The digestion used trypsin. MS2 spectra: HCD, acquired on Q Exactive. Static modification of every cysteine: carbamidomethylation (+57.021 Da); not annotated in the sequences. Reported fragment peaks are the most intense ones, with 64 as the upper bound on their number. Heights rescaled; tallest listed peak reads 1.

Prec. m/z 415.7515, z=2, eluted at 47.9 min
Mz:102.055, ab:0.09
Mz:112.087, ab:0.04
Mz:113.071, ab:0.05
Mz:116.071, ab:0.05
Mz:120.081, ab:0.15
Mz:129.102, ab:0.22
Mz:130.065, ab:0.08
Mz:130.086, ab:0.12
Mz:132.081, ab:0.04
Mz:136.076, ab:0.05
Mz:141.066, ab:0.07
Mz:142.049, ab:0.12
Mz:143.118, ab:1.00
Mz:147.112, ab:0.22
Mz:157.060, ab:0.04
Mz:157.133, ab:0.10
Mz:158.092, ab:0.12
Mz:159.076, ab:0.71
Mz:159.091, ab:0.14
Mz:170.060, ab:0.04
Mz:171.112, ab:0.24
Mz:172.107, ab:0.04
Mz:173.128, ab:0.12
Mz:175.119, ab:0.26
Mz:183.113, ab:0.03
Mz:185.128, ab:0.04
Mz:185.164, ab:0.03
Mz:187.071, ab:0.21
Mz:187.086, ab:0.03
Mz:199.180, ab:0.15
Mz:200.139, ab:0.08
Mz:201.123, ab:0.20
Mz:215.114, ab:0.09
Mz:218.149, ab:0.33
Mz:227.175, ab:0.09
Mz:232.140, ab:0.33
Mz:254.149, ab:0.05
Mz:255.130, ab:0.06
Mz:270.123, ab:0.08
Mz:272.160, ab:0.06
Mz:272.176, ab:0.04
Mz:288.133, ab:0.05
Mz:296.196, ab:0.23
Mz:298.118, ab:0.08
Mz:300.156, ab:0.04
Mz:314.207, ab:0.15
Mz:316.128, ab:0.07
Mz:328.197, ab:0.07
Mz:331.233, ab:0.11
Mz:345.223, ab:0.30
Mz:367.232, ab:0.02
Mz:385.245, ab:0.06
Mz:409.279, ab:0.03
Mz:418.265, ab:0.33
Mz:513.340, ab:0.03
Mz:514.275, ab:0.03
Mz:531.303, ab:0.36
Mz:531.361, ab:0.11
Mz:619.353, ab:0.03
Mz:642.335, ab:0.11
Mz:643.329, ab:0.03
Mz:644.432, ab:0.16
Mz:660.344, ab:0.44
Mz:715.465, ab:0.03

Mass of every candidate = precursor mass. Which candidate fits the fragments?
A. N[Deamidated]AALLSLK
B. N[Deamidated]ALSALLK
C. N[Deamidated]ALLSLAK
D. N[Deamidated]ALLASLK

Which one? C, N[Deamidated]ALLSLAK. Totals of matched b and y ions: 4 for A, 5 for B, 8 for C and 6 for D.

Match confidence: confident, 99%
Peak identities: 129.102 is y1-H2O; 130.086 is y1-NH3; 147.112 is y1; 159.076 is a2; 187.071 is b2; 200.139 is y2-H2O; 201.123 is y2-NH3; 218.149 is y2; 272.160 is a3; 300.156 is b3; 314.207 is y3-NH3; 331.233 is y3; 385.245 is internal-ALLS; 418.265 is y4; 513.340 is y5-H2O; 644.432 is y6; 715.465 is y7